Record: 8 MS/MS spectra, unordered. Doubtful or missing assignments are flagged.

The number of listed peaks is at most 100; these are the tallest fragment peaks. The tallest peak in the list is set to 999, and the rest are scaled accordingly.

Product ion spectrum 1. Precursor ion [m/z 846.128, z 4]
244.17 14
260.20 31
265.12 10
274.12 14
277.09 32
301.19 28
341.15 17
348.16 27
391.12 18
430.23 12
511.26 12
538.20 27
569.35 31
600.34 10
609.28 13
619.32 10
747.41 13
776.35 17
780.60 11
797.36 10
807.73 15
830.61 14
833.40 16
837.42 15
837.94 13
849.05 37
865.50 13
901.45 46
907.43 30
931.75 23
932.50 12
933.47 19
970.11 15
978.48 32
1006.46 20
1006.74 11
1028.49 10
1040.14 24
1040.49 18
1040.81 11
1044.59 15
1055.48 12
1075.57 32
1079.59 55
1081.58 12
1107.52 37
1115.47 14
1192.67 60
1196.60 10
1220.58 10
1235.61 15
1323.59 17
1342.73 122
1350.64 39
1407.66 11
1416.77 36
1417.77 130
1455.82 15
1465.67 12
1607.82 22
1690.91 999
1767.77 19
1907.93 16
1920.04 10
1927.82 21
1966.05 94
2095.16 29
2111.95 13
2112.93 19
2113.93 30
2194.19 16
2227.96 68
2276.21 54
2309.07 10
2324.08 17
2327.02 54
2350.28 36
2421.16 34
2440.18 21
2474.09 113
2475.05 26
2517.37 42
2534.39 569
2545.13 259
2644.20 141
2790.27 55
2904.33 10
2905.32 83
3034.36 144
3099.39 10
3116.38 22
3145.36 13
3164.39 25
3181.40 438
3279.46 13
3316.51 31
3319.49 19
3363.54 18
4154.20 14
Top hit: TVM[+15.9949]ENFVAFVDK[+57.0215]C[+57.0215]C[+57.0215]AADDKEAC[+57.0215]FAVEGPK
Match probability: 0.80
Also possible: TVM[+15.9949]ENFVAFVD[+57.0215]KC[+57.0215]C[+57.0215]AADDKEAC[+57.0215]FAVEGPK 0.05
Ion assignments (top candidate): [(244.17, "y2"), (301.19, "y3"), (430.23, "y4"), (600.34, "y6"), (747.41, "y7"), (907.43, "y8"), (978.48, "y9"), (1107.52, "y10"), (1235.61, "y11"), (1350.64, "y12"), (1465.67, "y13"), (1767.77, "y16"), (1927.82, "y17"), (2112.93, "y18"), (2227.96, "y19"), (2327.02, "y20"), (776.35, "y20³⁺"), (2474.09, "y21"), (2545.13, "y22"), (849.05, "y22³⁺"), (2644.20, "y23"), (2905.32, "y25"), (3034.36, "y26"), (3181.40, "y27"), (348.16, "b3"), (2475.05, "b21"), (3164.39, "y27-NH3"), (538.20, "internal M[+15.9949]ENF"), (2113.93, "y18 isotope")]

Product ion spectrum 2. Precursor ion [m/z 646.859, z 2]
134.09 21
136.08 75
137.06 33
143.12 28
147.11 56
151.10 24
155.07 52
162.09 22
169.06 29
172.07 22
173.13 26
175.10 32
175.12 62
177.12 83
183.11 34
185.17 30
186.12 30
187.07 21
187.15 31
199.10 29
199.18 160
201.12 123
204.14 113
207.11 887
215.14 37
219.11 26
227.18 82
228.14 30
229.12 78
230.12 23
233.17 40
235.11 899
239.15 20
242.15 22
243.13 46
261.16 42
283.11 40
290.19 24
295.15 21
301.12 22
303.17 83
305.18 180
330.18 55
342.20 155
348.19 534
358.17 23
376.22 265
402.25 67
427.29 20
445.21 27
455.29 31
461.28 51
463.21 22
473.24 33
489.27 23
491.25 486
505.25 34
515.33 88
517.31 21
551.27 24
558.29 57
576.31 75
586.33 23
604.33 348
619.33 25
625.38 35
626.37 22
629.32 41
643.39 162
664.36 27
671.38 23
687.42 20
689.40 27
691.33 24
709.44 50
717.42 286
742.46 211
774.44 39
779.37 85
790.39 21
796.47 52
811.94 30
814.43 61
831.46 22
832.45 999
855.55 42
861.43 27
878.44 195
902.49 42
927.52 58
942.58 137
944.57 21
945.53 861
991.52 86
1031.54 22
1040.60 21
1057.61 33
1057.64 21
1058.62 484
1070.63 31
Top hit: SFLLDLLN[+0.9840]ATGK
Match probability: 0.99
Intensity explained: 73%
Residues the ladder does not order: S1-F2
Ion assignments: [(147.11, "y1"), (204.14, "y2"), (305.18, "y3"), (376.22, "y4"), (491.25, "y5"), (604.33, "y6"), (717.42, "y7"), (832.45, "y8"), (945.53, "y9"), (1058.62, "y10"), (235.11, "b2"), (348.19, "b3"), (461.28, "b4"), (576.31, "b5"), (689.40, "b6"), (186.12, "y2-H2O"), (473.24, "y5-H2O"), (586.33, "y6-H2O"), (814.43, "y8-H2O"), (927.52, "y9-H2O"), (1040.60, "y10-H2O"), (330.18, "b3-H2O"), (558.29, "b5-H2O"), (671.38, "b6-H2O"), (207.11, "a2"), (187.07, "internal N[+0.9840]A"), (199.18, "internal LL-CO"), (201.12, "internal LD-CO"), (227.18, "internal LL"), (229.12, "internal LD"), (230.12, "internal ATG"), (233.17, "internal FL-CO"), (261.16, "internal FL"), (342.20, "internal LLD"), (489.27, "internal FLLD")]

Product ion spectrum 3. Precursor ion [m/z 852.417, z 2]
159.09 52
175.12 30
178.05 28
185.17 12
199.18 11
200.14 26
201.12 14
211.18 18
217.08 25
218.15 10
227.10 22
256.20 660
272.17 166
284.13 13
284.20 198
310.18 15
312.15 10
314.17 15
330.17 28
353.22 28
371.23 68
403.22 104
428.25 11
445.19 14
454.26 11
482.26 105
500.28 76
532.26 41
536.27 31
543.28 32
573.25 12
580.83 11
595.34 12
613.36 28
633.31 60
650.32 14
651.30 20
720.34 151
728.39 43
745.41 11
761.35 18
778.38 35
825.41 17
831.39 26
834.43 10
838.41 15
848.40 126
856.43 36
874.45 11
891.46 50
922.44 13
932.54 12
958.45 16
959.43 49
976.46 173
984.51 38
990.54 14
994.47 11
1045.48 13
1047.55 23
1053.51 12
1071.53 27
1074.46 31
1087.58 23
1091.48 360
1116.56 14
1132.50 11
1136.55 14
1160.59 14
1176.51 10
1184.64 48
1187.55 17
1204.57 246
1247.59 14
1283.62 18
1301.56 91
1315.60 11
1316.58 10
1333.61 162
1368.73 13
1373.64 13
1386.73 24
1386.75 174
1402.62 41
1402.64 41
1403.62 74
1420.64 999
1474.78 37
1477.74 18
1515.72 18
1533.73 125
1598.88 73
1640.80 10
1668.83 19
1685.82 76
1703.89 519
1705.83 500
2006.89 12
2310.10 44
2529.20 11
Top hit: [+57.0215]-LLSELDQQSTEMPR
Match probability: 0.55
Also possible: none of these 0.45
Ion assignments: [(175.12, "y1"), (272.17, "y2"), (403.22, "y3"), (532.26, "y4"), (633.31, "y5"), (720.34, "y6"), (848.40, "y7"), (976.46, "y8"), (1091.48, "y9"), (1204.57, "y10"), (1333.61, "y11"), (1420.64, "y12"), (1533.73, "y13"), (284.20, "b2"), (371.23, "b3"), (500.28, "b4"), (613.36, "b5"), (728.39, "b6"), (984.51, "b8"), (1071.53, "b9"), (958.45, "y8-H2O"), (959.43, "y8-NH3"), (1074.46, "y9-NH3"), (1187.55, "y10-NH3"), (1315.60, "y11-H2O"), (1316.58, "y11-NH3"), (1403.62, "y12-NH3"), (1515.72, "y13-H2O"), (353.22, "b3-H2O"), (482.26, "b4-H2O"), (595.34, "b5-H2O"), (1283.62, "b11-H2O"), (256.20, "a2"), (201.12, "internal LS"), (217.08, "internal SE"), (312.15, "internal LSE-H2O"), (330.17, "internal LSE"), (445.19, "internal SELD")]

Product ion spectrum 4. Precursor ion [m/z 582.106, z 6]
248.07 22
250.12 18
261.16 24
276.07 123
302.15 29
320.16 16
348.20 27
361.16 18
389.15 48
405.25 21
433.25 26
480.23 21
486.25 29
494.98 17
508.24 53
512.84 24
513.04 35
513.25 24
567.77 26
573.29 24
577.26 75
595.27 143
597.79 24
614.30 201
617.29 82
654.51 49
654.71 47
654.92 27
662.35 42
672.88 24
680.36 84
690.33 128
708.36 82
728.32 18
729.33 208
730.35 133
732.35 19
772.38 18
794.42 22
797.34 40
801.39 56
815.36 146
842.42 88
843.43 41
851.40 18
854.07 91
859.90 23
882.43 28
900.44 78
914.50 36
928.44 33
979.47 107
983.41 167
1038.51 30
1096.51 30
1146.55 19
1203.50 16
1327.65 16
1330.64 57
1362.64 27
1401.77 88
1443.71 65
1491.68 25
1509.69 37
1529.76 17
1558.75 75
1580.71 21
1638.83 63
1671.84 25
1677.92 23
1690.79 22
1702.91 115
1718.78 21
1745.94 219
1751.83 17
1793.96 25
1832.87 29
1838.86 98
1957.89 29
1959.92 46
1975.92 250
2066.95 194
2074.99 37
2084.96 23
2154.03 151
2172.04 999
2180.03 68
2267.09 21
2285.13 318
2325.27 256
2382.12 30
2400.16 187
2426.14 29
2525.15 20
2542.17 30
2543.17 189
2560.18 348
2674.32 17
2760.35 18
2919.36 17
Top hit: GYPHLC[+57.0215]SIC[+57.0215]DLPVHSNKEWSQHIN[+0.9840]GASHSR
Match probability: 0.99
Intensity explained: 57%
Residues the ladder does not order: G1-C6, S7-I8, N16-K17, E18-W19, S20-Q21, G25-A26, S27-R30
Ion assignments: [(486.25, "y4"), (614.30, "y6"), (729.33, "y7"), (842.42, "y8"), (979.47, "y9"), (597.79, "y11²⁺"), (1509.69, "y13"), (1751.83, "y15"), (1838.86, "y16"), (1975.92, "y17"), (2074.99, "y18"), (2172.04, "y19"), (2285.13, "y20"), (2400.16, "y21"), (2560.18, "y22"), (854.07, "y22³⁺"), (728.32, "b6"), (928.44, "b8"), (1203.50, "b10"), (1362.64, "y12-H2O"), (1491.68, "y13-H2O"), (1957.89, "y17-H2O"), (2154.03, "y19-H2O"), (2542.17, "y22-H2O"), (2543.17, "y22-NH3"), (797.34, "b7-H2O"), (1718.78, "b15-H2O"), (859.90, "b15-H2O²⁺"), (900.44, "a8"), (248.07, "internal C[+57.0215]S"), (276.07, "internal C[+57.0215]D"), (348.20, "internal PHL"), (361.16, "internal LC[+57.0215]S"), (389.15, "internal IC[+57.0215]D"), (508.24, "internal PHLC[+57.0215]"), (595.27, "internal PHLC[+57.0215]S"), (708.36, "internal PHLC[+57.0215]SI")]

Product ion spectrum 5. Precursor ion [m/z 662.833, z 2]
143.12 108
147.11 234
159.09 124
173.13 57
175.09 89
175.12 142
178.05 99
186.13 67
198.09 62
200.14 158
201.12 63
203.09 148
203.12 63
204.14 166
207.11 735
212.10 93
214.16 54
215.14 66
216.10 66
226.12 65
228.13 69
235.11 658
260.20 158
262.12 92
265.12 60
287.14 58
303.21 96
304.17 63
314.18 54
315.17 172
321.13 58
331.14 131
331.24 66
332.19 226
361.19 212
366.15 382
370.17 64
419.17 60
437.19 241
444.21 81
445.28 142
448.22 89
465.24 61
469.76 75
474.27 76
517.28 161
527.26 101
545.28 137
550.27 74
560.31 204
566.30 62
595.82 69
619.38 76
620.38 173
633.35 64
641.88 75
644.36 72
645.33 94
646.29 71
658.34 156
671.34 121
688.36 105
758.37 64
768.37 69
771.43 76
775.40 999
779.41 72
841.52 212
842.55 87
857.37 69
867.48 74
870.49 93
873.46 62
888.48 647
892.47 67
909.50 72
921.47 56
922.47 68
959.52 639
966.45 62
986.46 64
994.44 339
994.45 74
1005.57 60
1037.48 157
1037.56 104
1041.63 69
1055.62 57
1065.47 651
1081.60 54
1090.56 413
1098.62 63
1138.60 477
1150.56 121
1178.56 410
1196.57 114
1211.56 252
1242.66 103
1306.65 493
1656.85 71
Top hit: not identified

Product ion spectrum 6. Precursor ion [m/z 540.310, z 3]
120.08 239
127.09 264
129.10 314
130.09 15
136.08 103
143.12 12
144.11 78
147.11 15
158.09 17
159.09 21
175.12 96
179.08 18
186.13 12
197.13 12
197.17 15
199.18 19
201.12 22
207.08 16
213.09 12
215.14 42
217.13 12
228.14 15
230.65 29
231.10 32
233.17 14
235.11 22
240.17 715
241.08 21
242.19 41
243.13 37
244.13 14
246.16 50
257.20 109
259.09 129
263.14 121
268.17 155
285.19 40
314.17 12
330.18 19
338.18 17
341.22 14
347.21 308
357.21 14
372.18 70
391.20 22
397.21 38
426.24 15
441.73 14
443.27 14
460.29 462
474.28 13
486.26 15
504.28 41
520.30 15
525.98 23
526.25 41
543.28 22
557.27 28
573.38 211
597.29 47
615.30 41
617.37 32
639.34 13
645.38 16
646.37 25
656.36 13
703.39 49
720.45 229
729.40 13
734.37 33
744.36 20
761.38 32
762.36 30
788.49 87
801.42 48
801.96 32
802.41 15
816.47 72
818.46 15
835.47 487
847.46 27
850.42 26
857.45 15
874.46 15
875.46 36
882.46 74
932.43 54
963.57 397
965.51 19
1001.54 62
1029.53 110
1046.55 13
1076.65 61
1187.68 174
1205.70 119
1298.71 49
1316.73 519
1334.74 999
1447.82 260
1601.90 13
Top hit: K[+43.0058]IEEIKDFLLTAR
Match probability: 0.45
Also possible: [+43.0058]-KIEEIKDFLLTAR 0.40; none of these 0.15
Ion assignments (top candidate): [(175.12, "y1"), (246.16, "y2"), (347.21, "y3"), (460.29, "y4"), (230.65, "y4²⁺"), (573.38, "y5"), (720.45, "y6"), (835.47, "y7"), (963.57, "y8"), (1076.65, "y9"), (1205.70, "y10"), (1334.74, "y11"), (1447.82, "y12"), (285.19, "b2"), (543.28, "b4"), (656.36, "b5"), (1046.55, "b8"), (158.09, "y1-NH3"), (330.18, "y3-NH3"), (443.27, "y4-NH3"), (1187.68, "y10-H2O"), (1316.73, "y11-H2O"), (268.17, "b2-NH3"), (397.21, "b3-NH3"), (526.25, "b4-NH3"), (263.14, "b4-H2O²⁺"), (639.34, "b5-NH3"), (882.46, "b7-NH3"), (441.73, "b7-NH3²⁺"), (1029.53, "b8-NH3"), (144.11, "a1"), (257.20, "a2"), (197.13, "internal LT-H2O"), (215.14, "internal LT"), (231.10, "internal EE-CO"), (241.08, "internal EE-H2O"), (242.19, "internal IK"), (243.13, "internal IE"), (244.13, "internal KD"), (259.09, "internal EE"), (372.18, "internal IEE"), (391.20, "internal KDF"), (120.08, "Imm-F")]

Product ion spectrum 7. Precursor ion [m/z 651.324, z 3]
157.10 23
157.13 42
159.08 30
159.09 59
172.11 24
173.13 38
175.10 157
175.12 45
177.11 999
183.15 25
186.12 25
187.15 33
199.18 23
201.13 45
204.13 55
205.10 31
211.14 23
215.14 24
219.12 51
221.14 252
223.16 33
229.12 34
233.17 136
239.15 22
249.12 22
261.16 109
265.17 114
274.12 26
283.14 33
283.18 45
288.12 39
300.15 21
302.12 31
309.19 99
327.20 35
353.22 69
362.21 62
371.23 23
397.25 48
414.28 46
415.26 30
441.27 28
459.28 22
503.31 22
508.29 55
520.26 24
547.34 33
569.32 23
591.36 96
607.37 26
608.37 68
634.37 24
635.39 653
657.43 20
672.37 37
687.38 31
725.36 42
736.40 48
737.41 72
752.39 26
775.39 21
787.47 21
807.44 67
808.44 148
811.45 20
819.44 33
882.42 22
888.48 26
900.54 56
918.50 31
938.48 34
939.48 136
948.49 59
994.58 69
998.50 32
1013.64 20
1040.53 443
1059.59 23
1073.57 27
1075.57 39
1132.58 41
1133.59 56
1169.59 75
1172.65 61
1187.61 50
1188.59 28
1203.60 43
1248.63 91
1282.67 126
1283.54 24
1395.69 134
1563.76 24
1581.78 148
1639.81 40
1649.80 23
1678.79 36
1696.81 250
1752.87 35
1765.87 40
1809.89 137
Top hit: unassigned

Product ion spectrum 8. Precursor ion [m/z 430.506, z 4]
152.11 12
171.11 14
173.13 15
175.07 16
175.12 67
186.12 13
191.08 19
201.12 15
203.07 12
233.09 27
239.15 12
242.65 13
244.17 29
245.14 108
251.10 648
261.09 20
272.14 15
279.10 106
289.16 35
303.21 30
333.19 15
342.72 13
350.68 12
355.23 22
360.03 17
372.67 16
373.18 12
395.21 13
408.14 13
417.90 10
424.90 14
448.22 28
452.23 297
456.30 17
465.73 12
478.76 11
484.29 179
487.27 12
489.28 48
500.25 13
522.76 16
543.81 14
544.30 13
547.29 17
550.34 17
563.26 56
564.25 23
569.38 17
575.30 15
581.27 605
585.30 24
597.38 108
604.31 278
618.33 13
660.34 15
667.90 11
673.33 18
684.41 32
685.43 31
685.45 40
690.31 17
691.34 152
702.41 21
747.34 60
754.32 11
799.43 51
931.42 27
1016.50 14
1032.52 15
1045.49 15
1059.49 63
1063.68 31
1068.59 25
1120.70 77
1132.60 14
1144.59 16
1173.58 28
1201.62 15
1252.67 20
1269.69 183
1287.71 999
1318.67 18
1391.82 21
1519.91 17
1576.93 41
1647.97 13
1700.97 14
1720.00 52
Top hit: AAGKGDVPTK[+57.0215]RPPVLR
Match probability: 0.35
Also possible: none of these 0.65
Ion assignments: [(175.12, "y1"), (1120.70, "y9"), (667.90, "y11²⁺"), (1391.82, "y12"), (1519.91, "y13"), (1576.93, "y14"), (1647.97, "y15"), (500.25, "b6")]

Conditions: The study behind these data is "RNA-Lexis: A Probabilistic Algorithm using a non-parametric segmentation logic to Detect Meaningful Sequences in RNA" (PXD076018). In terms of species, the sample is from Homo sapiens. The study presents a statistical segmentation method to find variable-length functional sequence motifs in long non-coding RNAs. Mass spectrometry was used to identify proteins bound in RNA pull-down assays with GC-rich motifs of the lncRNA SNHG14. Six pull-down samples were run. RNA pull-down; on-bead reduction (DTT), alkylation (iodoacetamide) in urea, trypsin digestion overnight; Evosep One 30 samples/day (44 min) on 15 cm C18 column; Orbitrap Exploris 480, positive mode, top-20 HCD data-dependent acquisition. The digestion used trypsin. The instrument was Orbitrap Exploris 480. Fragment m/z values are singly charged equivalents where a charge could be assigned, and as recorded otherwise.